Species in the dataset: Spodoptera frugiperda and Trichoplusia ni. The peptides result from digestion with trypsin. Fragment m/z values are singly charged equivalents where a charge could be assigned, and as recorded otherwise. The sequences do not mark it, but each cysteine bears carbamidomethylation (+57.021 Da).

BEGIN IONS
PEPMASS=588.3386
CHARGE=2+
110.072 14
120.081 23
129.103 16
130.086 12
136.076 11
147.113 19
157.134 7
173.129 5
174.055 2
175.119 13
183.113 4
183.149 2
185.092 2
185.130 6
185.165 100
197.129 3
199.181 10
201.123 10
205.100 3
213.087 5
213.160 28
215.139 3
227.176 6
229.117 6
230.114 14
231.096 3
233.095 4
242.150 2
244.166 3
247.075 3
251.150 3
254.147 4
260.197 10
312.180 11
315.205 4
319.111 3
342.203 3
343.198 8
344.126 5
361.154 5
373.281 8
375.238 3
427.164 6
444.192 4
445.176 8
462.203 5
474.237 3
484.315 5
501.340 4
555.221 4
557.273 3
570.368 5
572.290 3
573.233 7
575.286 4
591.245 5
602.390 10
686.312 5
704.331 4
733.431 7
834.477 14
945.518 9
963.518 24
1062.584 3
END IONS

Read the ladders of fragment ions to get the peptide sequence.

With m/z 588.3386 and charge 2+, the precursor has a neutral mass of 1174.663 Da.

The y ions, taken from the C-terminus, build up from water plus a proton (19.018):
y1 147.113: +128.095 = K
y2 260.197: +113.084 = L/I
y3 373.281: +113.084 = L/I
y4 501.340: +128.059 = Q
y5 602.390: +101.050 = T
y6 733.431: +131.041 = M
y7 834.477: +101.046 = T
y8 963.518: +129.041 = E
y9 1062.584: +99.066 = V
Gap between the last y ion and the whole peptide (MH+): 113.09 = L/I

b ions, from the N-terminus, starting at a proton (1.007):
b2 213.160: +212.153 = a gap that may be L/I + V (this step gives no order)
b3 342.203: +129.043 = E

The sequence assigned to this spectrum is LVETMTQILK, and its computed mass is 1174.663 Da. Note that the steps do not separate L from I.

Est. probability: 99%
Fragment ions:
m/z 147.113: y1
m/z 260.197: y2
m/z 373.281: y3
m/z 501.340: y4
m/z 602.390: y5
m/z 733.431: y6
m/z 834.477: y7
m/z 963.518: y8
m/z 1062.584: y9
m/z 213.160: b2
m/z 342.203: b3
m/z 129.103: y1-H2O
m/z 130.086: y1-NH3
m/z 484.315: y4-NH3
m/z 185.165: a2
m/z 199.181: internal IL-CO
m/z 201.123: internal VE-CO
m/z 205.100: internal TM-CO
m/z 213.087: internal ET-H2O
m/z 227.176: internal IL
m/z 229.117: internal VE
m/z 230.114: internal TQ
m/z 231.096: internal ET
m/z 233.095: internal TM
m/z 242.150: internal QI
m/z 343.198: internal TQI
m/z 361.154: internal MTQ
m/z 462.203: internal TMTQ
m/z 474.237: internal MTQI